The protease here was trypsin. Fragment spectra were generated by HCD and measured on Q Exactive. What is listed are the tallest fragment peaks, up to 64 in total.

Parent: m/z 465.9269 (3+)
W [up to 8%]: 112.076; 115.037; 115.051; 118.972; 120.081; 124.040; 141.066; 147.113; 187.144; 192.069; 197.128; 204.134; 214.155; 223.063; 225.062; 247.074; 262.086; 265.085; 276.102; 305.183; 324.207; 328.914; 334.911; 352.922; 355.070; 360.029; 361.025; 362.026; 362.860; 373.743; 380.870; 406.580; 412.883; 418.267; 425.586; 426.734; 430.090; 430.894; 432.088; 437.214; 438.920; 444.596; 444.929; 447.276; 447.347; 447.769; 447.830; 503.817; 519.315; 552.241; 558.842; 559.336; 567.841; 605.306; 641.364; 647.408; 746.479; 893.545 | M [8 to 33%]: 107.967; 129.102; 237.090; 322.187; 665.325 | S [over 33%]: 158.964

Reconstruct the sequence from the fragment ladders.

The precursor appears at m/z 465.9269 with charge 3+; its neutral mass is 1394.759 Da.

Reading from the C-terminal end, the y series starts at water plus a proton (19.018):
y1 147.113: +128.095 = K
y2 204.134: +57.021 = G
y3 305.183: +101.049 = T
y4 418.267: +113.084 = L/I
y5 519.315: +101.048 = T
y6 647.408: +128.093 = K
y7 746.479: +99.071 = V
y8 893.545: +147.066 = F
What remains between the final y ion and the whole peptide (MH+)? 502.22 = a stretch that the mass alone does not identify

With a proton (1.007) as the starting point, the b ladder from the N-terminus reads:
b? 115.051: +114.044 = a mass that would fit N, or G + G
b? 262.086: +147.035 = M(+15.99)

The complement of y 893.545 lies 241.14 from b 262.086: a mass that would fit L/I + Q

Partial sequence: {114.044}M(ox){241.14}FVKTLTGK. Mass does not tell L from I, so L stands for either.

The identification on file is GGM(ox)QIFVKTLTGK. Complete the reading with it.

114.044: GG, 114.043 by calculation
241.14: QI, 241.143 by calculation
The peptide's calculated mass is 1394.759 Da.

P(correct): 0.99
Annotated peaks: 115.051 b2; 120.081 F immonium; 129.102 y1-H2O; 147.113 y1; 204.134 y2; 262.086 b3; 305.183 y3; 324.207 y6^2; 373.743 y7^2; 418.267 y4; 444.596 precursor-CH4SO^3; 444.929 precursor-CH4SO^3+i; 447.276 y8^2; 503.817 y9^2; 519.315 y5; 558.842 y10-H2O^2; 559.336 y10-NH3^2; 567.841 y10^2; 641.364 y11^2; 647.408 y6; 746.479 y7; 893.545 y8